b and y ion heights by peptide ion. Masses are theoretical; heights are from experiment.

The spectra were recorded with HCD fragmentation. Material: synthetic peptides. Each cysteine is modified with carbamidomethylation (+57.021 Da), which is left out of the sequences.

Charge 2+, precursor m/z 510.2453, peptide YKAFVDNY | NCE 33
(182.081,999) = y1
(292.166,490) = b2
(296.124,200) = y2
(362.687,70) = b6²⁺
(363.203,270) = b3
(411.151,50) = y3
(510.271,360) = b4
(609.340,310) = b5
(724.366,330) = b6
(838.409,190) = b7
(856.420,100) = y7

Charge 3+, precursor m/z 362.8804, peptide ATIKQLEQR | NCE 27
(173.092,230) = b2
(175.119,130) = y1
(273.156,10) = y4²⁺
(303.178,539) = y2
(337.185,20) = y5²⁺
(401.233,999) = y6²⁺
(414.271,40) = b4
(432.220,410) = y3
(457.775,490) = y7²⁺
(508.298,370) = y8²⁺
(542.330,130) = b5
(545.304,450) = y4
(673.363,899) = y5
(801.458,290) = y6

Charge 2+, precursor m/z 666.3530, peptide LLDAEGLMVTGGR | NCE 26
(175.119,30) = y1
(227.175,330) = b2
(232.140,20) = y2
(289.162,110) = y3
(342.202,340) = b3
(390.210,250) = y4
(413.239,110) = b4
(489.278,230) = y5
(542.282,100) = b5
(553.269,20) = y11²⁺
(599.304,90) = b6
(609.811,50) = y12²⁺
(620.318,519) = y6
(712.388,100) = b7
(733.403,170) = y7
(790.424,889) = y8
(843.428,50) = b8
(919.467,430) = y9
(942.496,30) = b9
(990.504,300) = y10
(1043.544,10) = b10
(1105.531,999) = y11
(1157.587,80) = b12
(1218.615,60) = y12

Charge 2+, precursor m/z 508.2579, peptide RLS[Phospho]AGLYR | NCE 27
(175.119,769) = y1
(270.192,539) = b2
(338.182,190) = y2
(451.266,649) = y3
(565.249,60) = b5
(579.325,999) = y5
(678.333,240) = b6
(746.323,250) = y6
(841.397,240) = b7

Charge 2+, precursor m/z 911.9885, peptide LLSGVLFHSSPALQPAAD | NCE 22
(205.082,10) = y2
(227.175,10) = b2
(276.119,10) = y3
(373.172,999) = y4
(470.297,20) = b5
(501.230,130) = y5
(583.381,10) = b6
(605.335,20) = b12²⁺
(614.314,10) = y6
(661.877,20) = b13²⁺
(725.906,120) = b14²⁺
(774.433,40) = b15²⁺
(782.404,50) = y8
(809.951,70) = b16²⁺
(845.470,80) = b17²⁺
(867.509,10) = b8
(1041.573,60) = b10
(1209.663,30) = b12
(1322.747,110) = b13
(1353.680,10) = y13
(1450.805,410) = b14

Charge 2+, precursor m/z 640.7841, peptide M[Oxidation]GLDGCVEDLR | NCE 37
(175.119,210) = y1
(205.064,380) = b2
(288.203,999) = y2
(318.148,260) = b3
(403.230,110) = y3
(433.175,50) = b4
(532.273,140) = y4
(631.341,190) = y5
(791.372,110) = y6
(848.393,649) = y7
(963.420,769) = y8
(1076.504,120) = y9
(1133.526,170) = y10

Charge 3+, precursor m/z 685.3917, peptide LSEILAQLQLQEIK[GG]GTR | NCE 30
(175.119,270) = y1
(201.123,809) = b2
(330.166,859) = b3
(333.188,749) = y3
(443.250,509) = b4
(529.801,140) = y8²⁺
(575.326,529) = y4
(593.831,90) = y9²⁺
(627.371,100) = b6
(650.373,410) = y10²⁺
(688.410,410) = y5
(714.402,150) = y11²⁺
(749.920,619) = y12²⁺
(755.430,200) = b7
(806.462,500) = y13²⁺
(817.453,729) = y6
(863.005,130) = y14²⁺
(868.514,80) = b8
(927.526,140) = y15²⁺
(945.511,989) = y7
(971.042,110) = y16²⁺
(1058.595,999) = y8
(1186.654,549) = y9
(1299.738,320) = y10

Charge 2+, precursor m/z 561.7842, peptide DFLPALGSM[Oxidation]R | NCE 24
(263.103,549) = b2
(374.195,839) = y7²⁺
(376.187,170) = b3
(409.186,20) = y3
(430.737,180) = y8²⁺
(466.208,110) = y4
(544.277,30) = b5
(579.292,70) = y5
(650.329,50) = y6
(657.361,20) = b6
(747.382,999) = y7
(860.466,40) = y8